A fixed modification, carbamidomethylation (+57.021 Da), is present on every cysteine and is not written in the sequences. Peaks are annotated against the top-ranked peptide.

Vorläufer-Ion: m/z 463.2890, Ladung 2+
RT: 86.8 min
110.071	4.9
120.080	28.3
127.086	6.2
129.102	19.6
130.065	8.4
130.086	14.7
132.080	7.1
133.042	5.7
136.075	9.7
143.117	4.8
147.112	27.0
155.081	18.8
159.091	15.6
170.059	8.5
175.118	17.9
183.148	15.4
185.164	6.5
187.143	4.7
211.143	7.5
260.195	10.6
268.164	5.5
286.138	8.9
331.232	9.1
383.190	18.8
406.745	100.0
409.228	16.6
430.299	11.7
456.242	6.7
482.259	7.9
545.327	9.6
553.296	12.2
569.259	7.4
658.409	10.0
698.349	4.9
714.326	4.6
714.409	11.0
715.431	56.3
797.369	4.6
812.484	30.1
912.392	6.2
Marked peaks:
mz,ion
127.086,internal PG-CO
129.102,y1-H2O
130.086,y1-NH3
147.112,y1
155.081,internal PG
183.148,a2
211.143,b2
260.195,y2
268.164,b3
286.138,internal GID
331.232,y3
383.190,internal PGID
406.745,y8++
430.299,y4
482.259,internal PGIDV
545.327,y5
553.296,internal PGIDVA
658.409,y6
715.431,y7
812.484,y8
Best match: IPGIDVALK (0.99)
PTMs: none
Elemental formula: C43H76N10O12
Calculated monoisotopic mass: 924.5644 Da
Share of listed intensity explained: 68%
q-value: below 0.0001
Order not shown by the fragments: none
Looks chimeric with: WAAFDDLCPHR, charge 3, m/z 463.21; its peaks: y1 175.118, y3 409.228, y4 569.259, y6 797.369, y7 912.392

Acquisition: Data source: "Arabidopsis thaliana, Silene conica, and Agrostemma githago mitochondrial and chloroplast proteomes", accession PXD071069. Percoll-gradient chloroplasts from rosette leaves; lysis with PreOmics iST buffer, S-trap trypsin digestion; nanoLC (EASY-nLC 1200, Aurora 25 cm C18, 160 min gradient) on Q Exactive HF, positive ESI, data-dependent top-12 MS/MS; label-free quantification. Sample conditions: organism: Arabidopsis thaliana; strain: Col-0; material: purified chloroplasts from rosette leaves; time: about 9 weeks after sowing; medium: potting mix, short day (10 h light); extract: PreOmics iST lysis, S-trap tryptic digest. Proteolysis was carried out with trypsin. Acquisition details: instrument Q Exactive HF, fragmentation HCD.